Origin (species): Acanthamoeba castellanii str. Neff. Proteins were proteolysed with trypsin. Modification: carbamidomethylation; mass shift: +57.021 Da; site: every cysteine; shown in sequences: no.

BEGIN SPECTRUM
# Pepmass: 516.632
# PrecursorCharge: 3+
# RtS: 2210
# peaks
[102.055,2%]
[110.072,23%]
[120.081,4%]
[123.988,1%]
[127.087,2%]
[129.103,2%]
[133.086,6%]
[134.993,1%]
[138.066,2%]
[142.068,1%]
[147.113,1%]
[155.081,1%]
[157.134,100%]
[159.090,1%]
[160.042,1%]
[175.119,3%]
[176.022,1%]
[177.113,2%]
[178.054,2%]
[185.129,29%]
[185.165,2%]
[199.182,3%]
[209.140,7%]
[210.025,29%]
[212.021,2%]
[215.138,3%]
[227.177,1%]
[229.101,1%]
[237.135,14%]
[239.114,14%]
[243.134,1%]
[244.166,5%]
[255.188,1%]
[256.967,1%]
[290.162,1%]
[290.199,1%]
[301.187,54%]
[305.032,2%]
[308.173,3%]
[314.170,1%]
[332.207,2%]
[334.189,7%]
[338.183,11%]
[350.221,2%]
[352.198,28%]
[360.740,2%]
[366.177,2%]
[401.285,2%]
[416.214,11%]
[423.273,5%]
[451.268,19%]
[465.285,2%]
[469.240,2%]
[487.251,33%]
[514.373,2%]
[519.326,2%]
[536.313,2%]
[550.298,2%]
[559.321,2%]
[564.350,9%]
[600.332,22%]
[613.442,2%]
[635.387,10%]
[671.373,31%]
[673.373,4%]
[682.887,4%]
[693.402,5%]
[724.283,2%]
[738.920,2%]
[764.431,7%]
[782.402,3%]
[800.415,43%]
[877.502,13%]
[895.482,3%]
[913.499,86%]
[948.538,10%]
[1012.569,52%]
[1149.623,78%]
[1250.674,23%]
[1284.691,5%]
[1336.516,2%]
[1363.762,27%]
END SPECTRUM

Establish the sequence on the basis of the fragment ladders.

With m/z 516.632 and charge 3+, the precursor has a neutral mass of 1546.874 Da.

The y-ion series, read from the C-terminus, with a start of 19.018 (water plus a proton):
y1 147.113: +128.095 = K
y2 244.166: +97.053 = P
y3 301.187: +57.021 = G
y4 416.214: +115.027 = D
y5 487.251: +71.037 = A
y6 600.332: +113.081 = L/I
y7 671.373: +71.041 = A
y8 800.415: +129.042 = E
y9 913.499: +113.084 = L/I
y10 1012.569: +99.070 = V
y11 1149.623: +137.054 = H
y12 1250.674: +101.051 = T
y13 1363.762: +113.088 = L/I
From the final y ion to the whole peptide (MH+): 184.12 = a gap (could be A + L/I, in either order)

The b-ion series, read from the N-terminus, with a start of 1.007 (one proton):
b2 185.129: +184.122 = a gap (could be A + L/I, in either order)
b? 635.387: +450.258 = an unread stretch

Partial sequence: [184.122 Da]LTHVLEALADGPK. Leu and Ile weigh the same, so both are written L.

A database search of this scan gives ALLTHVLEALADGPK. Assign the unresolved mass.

AL accounts for the 184.122 gap (calc. 184.121).
Peptide mass: 1546.872 Da (calculated).

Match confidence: 99%
Peak assignments: 157.13: a2, 913.50: y9, 1149.62: y11, 301.19: y3, 1012.57: y10, 800.42: y8, 487.25: y5, 671.37: y7, 185.13: b2, 352.20: internal LTH, 1363.76: y13, 1250.67: y12, 110.07: immonium H, 600.33: y6, 451.27: internal LTHV, 237.14: internal HV, 239.11: internal TH, 338.18: internal THV, 416.21: y4, 635.39: b6, 209.14: internal HV-CO, 334.19: internal LTH-H2O, 244.17: y2, 673.37: y13-H2O++, 895.48: y9-H2O, 199.18: internal LL-CO, 782.40: y8-H2O, 215.14: internal LT, 129.10: y1-H2O, 738.92: y14++, 469.24: y5-H2O, 102.06: immonium E, 127.09: internal GP-CO, 465.29: internal LLTH, 350.22: internal HVL, 314.17: internal LEA, 227.18: internal LL, 147.11: y1, 155.08: internal GP, 243.13: internal LE